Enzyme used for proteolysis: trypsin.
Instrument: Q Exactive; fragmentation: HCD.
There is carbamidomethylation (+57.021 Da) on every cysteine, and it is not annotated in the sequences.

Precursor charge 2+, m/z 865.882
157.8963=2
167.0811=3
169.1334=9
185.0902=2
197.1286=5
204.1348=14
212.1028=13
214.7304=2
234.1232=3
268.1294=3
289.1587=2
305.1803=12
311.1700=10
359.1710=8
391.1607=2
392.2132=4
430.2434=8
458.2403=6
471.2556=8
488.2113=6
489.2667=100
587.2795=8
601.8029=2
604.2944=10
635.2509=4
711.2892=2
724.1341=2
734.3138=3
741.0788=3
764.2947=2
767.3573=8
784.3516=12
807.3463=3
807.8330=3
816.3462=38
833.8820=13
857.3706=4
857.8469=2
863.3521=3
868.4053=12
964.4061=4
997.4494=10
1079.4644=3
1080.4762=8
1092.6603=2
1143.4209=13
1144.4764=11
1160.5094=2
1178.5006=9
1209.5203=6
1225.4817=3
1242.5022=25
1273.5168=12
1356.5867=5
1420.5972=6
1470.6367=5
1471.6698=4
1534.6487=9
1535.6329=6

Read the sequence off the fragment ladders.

Precursor m/z = 865.882, charge = 2+, neutral mass = 1729.749 Da.

y ions, from the C-terminus, starting at water plus a proton (19.018):
y2 204.1348: +185.1170 = a gap that fits G + K (order open)
y3 305.1803: +101.0455 = T
y4 392.2132: +87.0329 = S
y5 489.2667: +97.0535 = P
y6 604.2944: +115.0277 = D
y7 767.3573: +163.0629 = Y
y8 868.4053: +101.0480 = T
y9 997.4494: +129.0441 = E
y10 1144.4764: +147.0270 = M(+15.99)
y11 1273.5168: +129.0404 = E
y12 1420.5972: +147.0804 = F
y13 1534.6487: +114.0515 = N
MH+ exceeds the last y ion by 196.11, corresponding to a gap that fits P + V (order open)

In the b series, reading runs from the N-terminus and begins at a proton (1.007):
b2 197.1286: +196.1213 = a gap that fits P + V (order open)
b3 311.1700: +114.0414 = N
b4 458.2403: +147.0703 = F
b5 587.2795: +129.0392 = E
b6 734.3138: +147.0343 = M(+15.99)
b7 863.3521: +129.0383 = E
b8 964.4061: +101.0540 = T
b10 1242.5022: +278.0961 = a gap that fits D + Y, or F + M (order open)

That gives <gap 196.1213>NFEM(ox)ETYDPST<gap 185.1170>; these steps do not settle the rest.

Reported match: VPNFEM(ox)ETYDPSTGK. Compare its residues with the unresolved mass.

VP weighs 196.121, for the gap of 196.1213.
GK weighs 185.116, for the gap of 185.1170.
Total: 1729.751 Da calculated, 1729.749 Da from the precursor.

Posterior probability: 99%
Interpreted peaks:
167.0811	internal-PS-H2O
169.1334	a2
185.0902	internal-PS
197.1286	b2
204.1348	y2
212.1028	internal-PN
305.1803	y3
311.1700	b3
359.1710	internal-PNF
391.1607	internal-NFE
392.2132	y4
430.2434	a4
458.2403	b4
471.2556	y5-H2O
488.2113	internal-PNFE
489.2667	y5
587.2795	b5
604.2944	y6
635.2509	internal-PNFEM(ox)
734.3138	b6
764.2947	internal-PNFEM(ox)E
767.3573	y7
784.3516	y14-CH4SO++
807.3463	y14-H2O++
807.8330	y14-NH3++
816.3462	y14++
833.8820	prec-CH4SO++
857.3706	prec-NH3++
863.3521	b7
868.4053	y8
964.4061	b8
997.4494	y9
1144.4764	y10
1178.5006	b10-CH4SO
1209.5203	y11-CH4SO
1225.4817	b10-NH3
1242.5022	b10
1273.5168	y11
1356.5867	y12-CH4SO
1420.5972	y12
1470.6367	y13-CH4SO
1534.6487	y13